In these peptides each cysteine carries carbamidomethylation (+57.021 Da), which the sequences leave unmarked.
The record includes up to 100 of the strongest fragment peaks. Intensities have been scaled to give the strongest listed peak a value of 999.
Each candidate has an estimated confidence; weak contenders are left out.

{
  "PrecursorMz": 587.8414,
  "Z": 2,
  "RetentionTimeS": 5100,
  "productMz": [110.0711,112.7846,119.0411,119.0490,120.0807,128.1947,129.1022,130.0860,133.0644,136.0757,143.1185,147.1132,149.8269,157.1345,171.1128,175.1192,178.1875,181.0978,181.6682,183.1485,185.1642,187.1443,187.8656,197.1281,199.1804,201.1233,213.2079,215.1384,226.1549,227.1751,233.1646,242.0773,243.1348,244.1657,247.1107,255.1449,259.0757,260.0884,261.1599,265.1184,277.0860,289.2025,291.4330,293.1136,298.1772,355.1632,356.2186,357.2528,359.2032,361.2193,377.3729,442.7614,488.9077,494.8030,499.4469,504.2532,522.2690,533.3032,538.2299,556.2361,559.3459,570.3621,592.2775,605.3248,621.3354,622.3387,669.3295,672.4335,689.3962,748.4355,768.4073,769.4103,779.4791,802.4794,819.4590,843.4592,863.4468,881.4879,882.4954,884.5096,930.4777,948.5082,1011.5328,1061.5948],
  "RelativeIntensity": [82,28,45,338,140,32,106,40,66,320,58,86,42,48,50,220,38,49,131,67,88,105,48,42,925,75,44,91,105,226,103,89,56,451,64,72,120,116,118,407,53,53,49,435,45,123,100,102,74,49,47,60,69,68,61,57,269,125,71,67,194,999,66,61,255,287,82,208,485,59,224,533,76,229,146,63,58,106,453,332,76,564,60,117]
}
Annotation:
147.1132	y1
244.1657	y2
357.2528	y3
559.3459	y5
672.4335	y6
819.4590	y7
948.5082	y8
1061.5948	y9
227.1751	b2
356.2186	b3
129.1022	y1-H2O
130.0860	y1-NH3
226.1549	y2-H2O
884.5096	y8-CH4SO
199.1804	a2
Ranking:
- LIEM[+15.9949]LTTLPK: confident, 99%
Modified residues: oxidation on M4 | Elemental formula: C53H95N11O16S | Theoretical neutral mass: 1173.6679 Da | Mass error: +0.3 ppm | Explained intensity: 28% | Bond coverage: 8 of 9 | Species: Mycobacterium tuberculosis | Observed mass: 1173.668 Da
Further peaks fit a co-eluting peptide: YEIFVYSPR, 2+, precursor 587.30. Ions: y1 175.1192, b2 293.1136, y3 359.2032, y4 522.2690, y5 621.3354, y6 768.4073, y7 881.4879

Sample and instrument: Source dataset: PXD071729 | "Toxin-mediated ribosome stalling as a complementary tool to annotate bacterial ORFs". The sample was prepared from Mycobacterium tuberculosis H37Rv. Enzyme used for proteolysis: trypsin. Spectra were acquired on Orbitrap Eclipse.